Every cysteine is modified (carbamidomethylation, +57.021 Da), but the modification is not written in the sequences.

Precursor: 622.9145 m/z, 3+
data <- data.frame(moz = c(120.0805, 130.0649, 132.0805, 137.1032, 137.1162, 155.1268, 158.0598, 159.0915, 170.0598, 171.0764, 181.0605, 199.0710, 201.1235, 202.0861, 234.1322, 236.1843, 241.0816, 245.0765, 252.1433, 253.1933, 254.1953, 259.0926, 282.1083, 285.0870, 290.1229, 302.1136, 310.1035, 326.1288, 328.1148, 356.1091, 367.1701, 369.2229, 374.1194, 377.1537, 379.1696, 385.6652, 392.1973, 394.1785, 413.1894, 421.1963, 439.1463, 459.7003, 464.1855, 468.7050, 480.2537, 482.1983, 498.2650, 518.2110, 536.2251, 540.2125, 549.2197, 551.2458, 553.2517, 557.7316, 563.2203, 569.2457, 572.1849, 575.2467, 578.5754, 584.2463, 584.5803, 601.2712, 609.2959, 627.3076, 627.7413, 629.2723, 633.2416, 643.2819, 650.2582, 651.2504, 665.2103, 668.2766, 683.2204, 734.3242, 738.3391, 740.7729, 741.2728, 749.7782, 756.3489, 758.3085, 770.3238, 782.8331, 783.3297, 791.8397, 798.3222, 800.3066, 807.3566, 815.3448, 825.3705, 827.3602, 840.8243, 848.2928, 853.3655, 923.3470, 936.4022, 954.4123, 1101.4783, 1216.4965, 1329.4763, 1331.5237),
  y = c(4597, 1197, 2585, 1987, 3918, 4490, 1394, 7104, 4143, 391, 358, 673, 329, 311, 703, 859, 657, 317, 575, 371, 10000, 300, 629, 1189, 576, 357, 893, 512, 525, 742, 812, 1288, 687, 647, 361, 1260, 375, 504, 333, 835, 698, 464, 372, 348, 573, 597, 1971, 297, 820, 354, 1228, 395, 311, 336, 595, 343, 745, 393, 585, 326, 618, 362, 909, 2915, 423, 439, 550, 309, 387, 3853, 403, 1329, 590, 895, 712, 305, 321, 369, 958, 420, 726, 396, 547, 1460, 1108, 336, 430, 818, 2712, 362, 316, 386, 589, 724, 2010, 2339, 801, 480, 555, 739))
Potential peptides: {"WDK[Label:13C(6)15N(2)]DDFES[Phospho]EEEDVK[Label:13C(6)15N(2)]": "99%"}
Chemical formula: C64[13C]12H108N13[15N]4O35P; Theoretical neutral mass: 1865.7215 Da; From protein: E3 ubiquitin-protein ligase RBBP6 (RBBP6, Q7Z6E9); Location: 1321-1334; Species: Homo sapiens; Measured neutral mass: 1865.722 Da
Annotation: 254.20 -> y2 | 159.09 -> W immonium | 120.08 -> F immonium | 155.13 -> y1 | 137.12 -> y1-18 | 651.25 -> b5-17 | 627.31 -> y5 | 825.37 -> y7-98 | 954.41 -> y8-98 | 498.27 -> y4 | 791.84 -> y13-98(2+) | 668.28 -> b5 | 369.22 -> y3 | 798.32 -> b6-17 | 756.35 -> y6 | 609.30 -> y5-18 | 734.32 -> y12-98(2+) | 236.18 -> y2-18 | 421.20 -> b3-17 | 536.23 -> b4-17 | 815.34 -> b6 | 367.17 -> DK[Label:13C(6)15N(2)]D internal | 1101.48 -> y9-98 | 356.11 -> EED-18 internal | 1331.52 -> y11-98 | 923.35 -> y7 | 738.34 -> y6-18 | 374.12 -> EED internal | 241.08 -> EE-18 internal | 482.20 -> DK[Label:13C(6)15N(2)]DD internal | 252.14 -> DK[Label:13C(6)15N(2)] internal | 480.25 -> y4-18 | 326.13 -> b5-17(2+) | 551.25 -> y9-98(2+) | 848.29 -> b13-17(2+) | 464.19 -> b7-17(2+) | 302.11 -> b2 | 413.19 -> y7-98(2+) | 245.08 -> ED internal | 840.82 -> y13(2+) | 553.25 -> b4 | 259.09 -> EE internal

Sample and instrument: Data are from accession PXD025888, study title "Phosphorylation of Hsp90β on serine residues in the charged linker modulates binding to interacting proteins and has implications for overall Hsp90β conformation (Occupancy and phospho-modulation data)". Source species: Homo sapiens. Instrument = Orbitrap Fusion.